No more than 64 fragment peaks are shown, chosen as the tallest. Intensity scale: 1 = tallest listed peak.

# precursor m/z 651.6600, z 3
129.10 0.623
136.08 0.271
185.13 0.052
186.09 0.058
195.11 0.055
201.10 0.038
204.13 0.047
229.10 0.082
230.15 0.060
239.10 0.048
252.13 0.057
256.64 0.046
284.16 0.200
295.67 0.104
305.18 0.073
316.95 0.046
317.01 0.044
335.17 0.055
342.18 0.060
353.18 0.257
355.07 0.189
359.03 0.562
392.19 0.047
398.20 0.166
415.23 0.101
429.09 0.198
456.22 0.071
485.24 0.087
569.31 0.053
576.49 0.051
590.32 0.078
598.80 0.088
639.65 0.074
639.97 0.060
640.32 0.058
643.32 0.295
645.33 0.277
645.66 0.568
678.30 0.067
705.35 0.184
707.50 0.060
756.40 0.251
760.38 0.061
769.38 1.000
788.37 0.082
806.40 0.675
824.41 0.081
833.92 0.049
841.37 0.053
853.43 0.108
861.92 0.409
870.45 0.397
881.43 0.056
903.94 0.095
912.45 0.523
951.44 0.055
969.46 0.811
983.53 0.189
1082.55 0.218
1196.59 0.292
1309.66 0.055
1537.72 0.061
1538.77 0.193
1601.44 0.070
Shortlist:
1. KTGQPMINLYTDRETGK at M+1: high, 90%
Modifications: none
Chemical formula: C83H138N24O28S
Calculated mass: 1950.9833 Da
Intensity explained: 78%
Species: Homo sapiens
Neutral mass: 1951.958 Da (M+1 peak)
Interpreted peaks:
ion	m/z
y1-H2O	129.10
immonium Y	136.08
internal-GQ	186.09
internal-PM-CO	201.10
y2	204.13
internal-PM	229.10
b2	230.15
b5++	256.64
y5++	295.67
y3	305.18
internal-PMI	342.18
y6++	353.18
b4-NH3	398.20
b4	415.23
internal-PMIN	456.22
y8++	485.24
internal-PMINL	569.31
y5	590.32
y10++	598.80
b6	643.32
parent-H2O+++	645.33
parent-NH3+++	645.66
y6	705.35
b7	756.40
y13-H2O++	760.38
y13++	769.38
y7	806.40
b14++	824.41
b8-NH3	853.43
y15++	861.92
b8	870.45
y16-NH3++	903.94
y16++	912.45
y8-H2O	951.44
y8	969.46
b9	983.53
y9	1082.55
y10	1196.59
y11	1309.66

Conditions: Taxon: Homo sapiens. Cleaved with trypsin. Fragmentation by HCD.